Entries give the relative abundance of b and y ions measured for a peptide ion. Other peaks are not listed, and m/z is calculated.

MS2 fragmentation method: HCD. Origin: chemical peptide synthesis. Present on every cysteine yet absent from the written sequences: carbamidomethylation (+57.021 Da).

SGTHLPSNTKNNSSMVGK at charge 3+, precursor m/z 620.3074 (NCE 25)
* 145.061 1 b2+
* 147.113 7 y1+
* 204.134 26 y2+
* 246.108 3 b3+
* 303.203 7 y3+
* 383.167 17 b4+
* 418.700 2 y8++
* 434.243 2 y4+
* 448.217 2 b9++
* 482.748 7 y9++
* 496.251 51 b5+
* 512.265 3 b10++
* 521.275 2 y5+
* 533.271 7 y10++
* 569.286 7 b11++
* 590.293 4 y11++
* 608.307 12 y6+
* 626.307 4 b12++
* 633.809 2 y12++
* 669.823 2 b13++
* 680.336 2 b7+
* 682.335 100 y13++
* 713.339 4 b14++
* 722.350 10 y7+
* 738.877 39 y14++
* 778.860 10 b15++
* 794.379 8 b8+
* 807.407 13 y15++
* 828.394 9 b16++
* 836.393 40 y8+
* 856.905 6 b17++
* 857.931 4 y16++
* 895.427 13 b9+
* 964.488 5 y9+
* 1023.522 2 b10+
* 1363.663 2 y13+

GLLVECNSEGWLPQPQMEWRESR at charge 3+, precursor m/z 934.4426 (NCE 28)
* 171.113 16 b2+
* 175.119 9 y1+
* 262.151 9 y2+
* 284.197 61 b3+
* 383.265 12 b4+
* 609.788 45 y9++
* 722.344 83 y11++
* 733.374 9 y5+
* 778.886 29 y12++
* 862.417 7 y6+
* 871.925 14 y13++
* 900.436 42 y14++
* 964.957 19 y15++
* 1008.473 30 y16++
* 1065.495 24 y17++
* 1145.510 63 y18++
* 1210.031 100 y19++
* 1259.566 40 y20++
* 1316.108 12 y21++

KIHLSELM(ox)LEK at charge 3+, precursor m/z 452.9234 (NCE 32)
* 147.113 72 y1+
* 190.126 9 b3++
* 242.186 7 b2+
* 246.668 7 b4++
* 268.641 3 y4++
* 276.155 42 y2+
* 290.184 15 b5++
* 325.183 11 y5++
* 354.706 17 b6++
* 379.245 100 b3+
* 389.239 71 y3+
* 411.248 28 b7++
* 484.765 21 b8++
* 489.762 1 y8++
* 492.329 14 b4+
* 536.275 63 y4+
* 541.307 4 b9++
* 558.292 14 y9++
* 579.361 6 b5+
* 605.829 3 b10++
* 614.834 5 y10++
* 649.359 42 y5+
* 708.404 19 b6+
* 778.401 20 y6+
* 821.488 10 b7+
* 865.434 31 y7+
* 968.523 6 b8+
* 978.518 8 y8+

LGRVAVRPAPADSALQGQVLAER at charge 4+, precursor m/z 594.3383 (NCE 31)
* 171.113 1 b2+
* 175.119 5 y1+
* 244.645 1 y4++
* 294.179 1 y5++
* 304.162 3 y2+
* 327.214 1 b3+
* 358.208 1 y6++
* 363.561 1 b11+++
* 375.199 15 y3+
* 376.748 1 b7++
* 386.719 1 y7++
* 401.903 1 b12+++
* 430.914 1 b13+++
* 450.749 2 y8++
* 454.593 1 b14+++
* 460.793 3 b9++
* 488.283 33 y4+
* 492.288 2 b15+++
* 507.291 1 y9++
* 534.974 1 b16+++
* 544.838 4 b11++
* 553.981 4 b17+++
* 587.351 23 y5+
* 602.352 16 b12++
* 629.690 2 b19+++
* 645.867 18 b13++
* 667.385 15 b20+++
* 681.386 100 b14++
* 715.410 7 y6+
* 737.928 50 b15++
* 772.431 34 y7+
* 801.957 12 b16++
* 830.468 6 b17++
* 894.497 10 b18++
* 900.490 12 y8+
* 944.032 1 b19++
* 1013.574 1 y9+

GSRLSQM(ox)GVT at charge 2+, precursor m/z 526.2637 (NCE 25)
* 120.066 23 y1+
* 219.134 7 y2+
* 301.162 7 b3+
* 315.172 1 b6++
* 388.690 17 b7++
* 414.246 8 b4+
* 417.200 94 b8++
* 423.191 4 y4+
* 466.735 100 b9++
* 501.278 9 b5+
* 551.249 3 y5+
* 629.337 25 b6+
* 638.281 1 y6+
* 751.365 1 y7+
* 776.372 34 b7+
* 833.393 83 b8+
* 932.462 36 b9+